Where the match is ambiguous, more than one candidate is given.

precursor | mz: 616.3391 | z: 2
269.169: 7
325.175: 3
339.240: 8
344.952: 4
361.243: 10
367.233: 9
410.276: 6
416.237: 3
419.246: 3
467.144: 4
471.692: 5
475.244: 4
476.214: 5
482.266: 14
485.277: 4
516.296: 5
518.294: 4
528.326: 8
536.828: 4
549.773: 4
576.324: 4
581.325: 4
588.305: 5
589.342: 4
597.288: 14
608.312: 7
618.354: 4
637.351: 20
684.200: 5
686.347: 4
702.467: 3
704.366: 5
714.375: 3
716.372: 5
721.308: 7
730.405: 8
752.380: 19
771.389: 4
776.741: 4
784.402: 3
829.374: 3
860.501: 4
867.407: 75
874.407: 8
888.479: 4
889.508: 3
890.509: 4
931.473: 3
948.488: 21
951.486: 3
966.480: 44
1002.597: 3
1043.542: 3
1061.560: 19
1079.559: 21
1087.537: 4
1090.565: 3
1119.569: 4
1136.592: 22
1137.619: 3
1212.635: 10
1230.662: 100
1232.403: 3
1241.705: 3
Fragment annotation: 518.294 -> y3; 528.326 -> b5; 589.342 -> y4; 686.347 -> y5-H2O; 704.366 -> y5; 714.375 -> b7; 931.473 -> y7-NH3; 948.488 -> y7; 1043.542 -> y8-H2O; 1061.560 -> y8
Top candidate: AVLLMDAEK(+86.04)R (possible, 40%)
Neutral mass: 1230.664 Da

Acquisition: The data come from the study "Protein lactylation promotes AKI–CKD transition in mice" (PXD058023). The sample was sourced from Mus musculus. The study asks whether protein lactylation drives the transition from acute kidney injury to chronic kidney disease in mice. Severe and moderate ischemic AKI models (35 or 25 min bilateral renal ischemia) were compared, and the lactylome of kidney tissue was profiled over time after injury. Conditions of this sample: material: kidney. Proteins were proteolysed with trypsin. The instrument in this experiment was timsTOF Pro. Charge deconvolution was applied to those fragments whose charge was readable.